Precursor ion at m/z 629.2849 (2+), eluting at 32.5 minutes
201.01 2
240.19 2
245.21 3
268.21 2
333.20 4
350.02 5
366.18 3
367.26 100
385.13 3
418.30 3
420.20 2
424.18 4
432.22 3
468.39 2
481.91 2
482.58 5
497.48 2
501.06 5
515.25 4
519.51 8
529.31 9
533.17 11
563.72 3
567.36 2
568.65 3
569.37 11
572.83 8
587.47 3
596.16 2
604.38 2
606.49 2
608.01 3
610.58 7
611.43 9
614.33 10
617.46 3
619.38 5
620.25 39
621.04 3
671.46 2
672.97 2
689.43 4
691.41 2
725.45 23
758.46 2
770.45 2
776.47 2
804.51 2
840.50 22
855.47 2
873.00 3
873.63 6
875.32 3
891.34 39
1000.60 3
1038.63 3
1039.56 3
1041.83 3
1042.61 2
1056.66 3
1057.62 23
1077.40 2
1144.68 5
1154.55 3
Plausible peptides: {"LSGC[Carbamidomethyl]DVGSDWR[Label:13C(6)]": "confident, 99%"}
PTMs: carbamidomethylation on C4 and a heavy SILAC label on R11 | Chemical formula: C45[13C]6H78N16O19S | Precursor mass error: +0.1 ppm | Bonds covered: 9 of 10 | Protein match: H-2 class I histocompatibility antigen, D-K alpha chain (H2-D1, P14426) | Position in protein: 122-132
Fragment annotation:
201.01 2 unassigned
240.19 2 b3-H2O
245.21 3 unassigned
268.21 2 unassigned
333.20 4 unassigned
350.02 5 unassigned
366.18 3 unassigned
367.26 100 y2
385.13 3 unassigned
418.30 3 b4
420.20 2 unassigned
424.18 4 unassigned
432.22 3 unassigned
468.39 2 unassigned
481.91 2 unassigned
482.58 5 unassigned
497.48 2 unassigned
501.06 5 unassigned
515.25 4 b5-H2O
519.51 8 unassigned
529.31 9 y9^2
533.17 11 b5
563.72 3 unassigned
567.36 2 unassigned
568.65 3 unassigned
569.37 11 y4
572.83 8 y10^2
587.47 3 unassigned
596.16 2 unassigned
604.38 2 a6
606.49 2 unassigned
608.01 3 unassigned
610.58 7 unassigned
611.43 9 unassigned
614.33 10 b6-H2O
617.46 3 unassigned
619.38 5 unassigned
620.25 39 precursor-H2O^2
621.04 3 unassigned
671.46 2 b7-H2O
672.97 2 unassigned
689.43 4 b7
691.41 2 unassigned
725.45 23 y6
758.46 2 b8-H2O
770.45 2 unassigned
776.47 2 b8
804.51 2 unassigned
840.50 22 y7
855.47 2 unassigned
873.00 3 unassigned
873.63 6 unassigned
875.32 3 unassigned
891.34 39 b9
1000.60 3 y8
1038.63 3 unassigned
1039.56 3 y9-H2O
1041.83 3 unassigned
1042.61 2 unassigned
1056.66 3 unassigned
1057.62 23 y9
1077.40 2 b10
1144.68 5 y10
1154.55 3 unassigned

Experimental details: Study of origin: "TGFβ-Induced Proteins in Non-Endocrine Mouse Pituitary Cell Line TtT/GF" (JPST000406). Sample source (organism): Mus musculus. The sample: strain: TtT/GF; material: cultured cells; silac mix: vehicle (light) and TGFβ (heavy); fraction: fraction 2. Digestion enzyme: trypsin. The instrument used was LTQ Orbitrap. Fragment m/z values are accurate only to about 0.5.